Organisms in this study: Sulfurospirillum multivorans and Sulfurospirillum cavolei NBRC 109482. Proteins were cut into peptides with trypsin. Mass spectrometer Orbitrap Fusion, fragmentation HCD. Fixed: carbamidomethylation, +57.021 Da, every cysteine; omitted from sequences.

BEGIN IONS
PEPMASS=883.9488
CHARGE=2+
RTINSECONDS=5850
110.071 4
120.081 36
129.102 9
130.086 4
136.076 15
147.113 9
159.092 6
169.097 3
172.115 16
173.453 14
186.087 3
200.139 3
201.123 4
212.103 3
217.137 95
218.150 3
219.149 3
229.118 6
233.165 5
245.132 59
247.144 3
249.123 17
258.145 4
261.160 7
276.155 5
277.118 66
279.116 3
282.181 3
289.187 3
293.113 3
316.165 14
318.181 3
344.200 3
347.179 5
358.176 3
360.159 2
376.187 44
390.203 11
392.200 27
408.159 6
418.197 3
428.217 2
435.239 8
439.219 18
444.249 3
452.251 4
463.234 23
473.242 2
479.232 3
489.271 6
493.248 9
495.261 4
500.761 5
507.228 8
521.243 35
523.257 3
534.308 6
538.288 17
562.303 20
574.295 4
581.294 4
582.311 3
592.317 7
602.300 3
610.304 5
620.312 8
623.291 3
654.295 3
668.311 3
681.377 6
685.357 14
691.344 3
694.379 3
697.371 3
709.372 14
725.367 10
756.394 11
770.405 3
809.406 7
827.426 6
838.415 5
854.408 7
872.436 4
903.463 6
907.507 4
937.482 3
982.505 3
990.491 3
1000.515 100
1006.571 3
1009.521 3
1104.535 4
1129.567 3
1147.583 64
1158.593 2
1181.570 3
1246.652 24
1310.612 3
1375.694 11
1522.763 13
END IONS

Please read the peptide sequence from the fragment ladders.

At charge 2+, a precursor m/z of 883.9488 gives a neutral mass of 1765.883 Da.

The y series goes from the C-terminus, and its starting value is water plus a proton (19.018):
y1 147.113: +128.095 = K
y2 276.155: +129.042 = E
y3 439.219: +163.064 = Y
y4 538.288: +99.069 = V
y5 685.357: +147.069 = F
y6 756.394: +71.037 = A
y7 903.463: +147.069 = F
y8 1000.515: +97.052 = P
y9 1147.583: +147.068 = F
y10 1246.652: +99.069 = V
y11 1375.694: +129.042 = E
y12 1522.763: +147.069 = F
Whole peptide (MH+) minus the last y ion: 244.13 = maybe F + P, or L/I + M; order not shown

b series, read from the N-terminus, starting from a proton (1.007):
b2 245.132: +244.125 = maybe F + P, or L/I + M; order not shown
b3 392.200: +147.068 = F
b4 521.243: +129.043 = E
b5 620.312: +99.069 = V

Together the steps give (244.125 Da)FEVFPFAFVYEK, with each open stretch written as its mass.

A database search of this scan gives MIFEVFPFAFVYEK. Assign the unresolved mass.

The gap of 244.125 is MI, calculated 244.125.
The whole peptide comes to 1765.879 Da, against 1765.883 measured.

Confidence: very high, 99%
Annotated peaks: 1000.515 -> y(8) | 217.137 -> a(2) | 277.118 -> int FE | 1147.583 -> y(9) | 245.132 -> b(2) | 376.187 -> int FEV | 120.081 -> immonium F | 521.243 -> b(4) | 392.200 -> b(3) | 1246.652 -> y(10) | 463.234 -> int FPFA | 562.303 -> int PFAFV | 439.219 -> y(3) | 249.123 -> int FE-28 | 538.288 -> y(4) | 136.076 -> immonium Y | 685.357 -> y(5) | 316.165 -> int PFA | 1522.763 -> y(12) | 756.394 -> y(6) | 1375.694 -> y(11) | 390.203 -> int IFE | 725.367 -> int PFAFVY | 493.248 -> a(4) | 147.113 -> y(1) | 129.102 -> y(1)-18 | 620.312 -> b(5) | 592.317 -> a(5) | 261.160 -> int IF | 489.271 -> int IFEV | 229.118 -> int EV | 903.463 -> y(7) | 500.761 -> y(8)^2 | 276.155 -> y(2) | 233.165 -> int IF-28 | 201.123 -> int EV-28 | 258.145 -> y(2)-18 | 574.295 -> y(9)^2 | 130.086 -> y(1)-17 | 523.257 -> int FEVF | 602.300 -> b(5)-18 | 247.144 -> int VF | 982.505 -> y(8)-18 | 358.176 -> int FEV-18 | 344.200 -> int VFP | 293.113 -> int YE | 1129.567 -> y(9)-18 | 318.181 -> int AFV | 219.149 -> int VF-28 | 473.242 -> int EVFP